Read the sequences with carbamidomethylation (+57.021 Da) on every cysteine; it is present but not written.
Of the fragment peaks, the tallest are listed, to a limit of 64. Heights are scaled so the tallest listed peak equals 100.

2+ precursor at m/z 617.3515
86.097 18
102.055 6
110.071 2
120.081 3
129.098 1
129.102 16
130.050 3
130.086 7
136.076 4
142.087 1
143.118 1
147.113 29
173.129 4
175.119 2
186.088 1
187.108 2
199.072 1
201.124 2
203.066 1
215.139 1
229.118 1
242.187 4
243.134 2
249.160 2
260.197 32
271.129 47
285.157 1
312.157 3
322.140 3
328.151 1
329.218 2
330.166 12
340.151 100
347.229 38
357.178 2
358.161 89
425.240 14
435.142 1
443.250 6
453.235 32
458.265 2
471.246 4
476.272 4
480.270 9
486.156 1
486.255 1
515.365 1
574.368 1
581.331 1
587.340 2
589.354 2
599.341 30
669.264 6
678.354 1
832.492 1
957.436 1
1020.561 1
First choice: (ac)-N(deam)ISIIKN(deam)FIK
How sure: more likely than not
Other candidates: (ac)-N(deam)ISIIKNFIK isolated at M+1, less likely
Neutral mass: 1232.688 Da
Ions assigned (first sequence):
86.097 18 imm. L/I
102.055 6 unassigned
110.071 2 unassigned
120.081 3 imm. F
129.098 1 unassigned
129.102 16 y1-H2O+
130.050 3 a1+
130.086 7 y1-NH3+
136.076 4 unassigned
142.087 1 unassigned
143.118 1 unassigned
147.113 29 y1+
173.129 4 int(IS-CO)
175.119 2 unassigned
186.088 1 unassigned
187.108 2 unassigned
199.072 1 unassigned
201.124 2 int(IS)
203.066 1 unassigned
215.139 1 unassigned
229.118 1 unassigned
242.187 4 y2-H2O+
243.134 2 a2+
249.160 2 unassigned
260.197 32 y2+
271.129 47 b2+
285.157 1 unassigned
312.157 3 unassigned
322.140 3 unassigned
328.151 1 unassigned
329.218 2 unassigned
330.166 12 a3+
340.151 100 b3-H2O+
347.229 38 unassigned
357.178 2 unassigned
358.161 89 b3+
425.240 14 unassigned
435.142 1 unassigned
443.250 6 a4+
453.235 32 b4-H2O+
458.265 2 unassigned
471.246 4 b4+
476.272 4 unassigned
480.270 9 unassigned
486.156 1 unassigned
486.255 1 unassigned
515.365 1 unassigned
574.368 1 unassigned
581.331 1 unassigned
587.340 2 unassigned
589.354 2 unassigned
599.341 30 unassigned
669.264 6 unassigned
678.354 1 unassigned
832.492 1 unassigned
957.436 1 unassigned
1020.561 1 unassigned

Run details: The origin of the sample is Borreliella burgdorferi.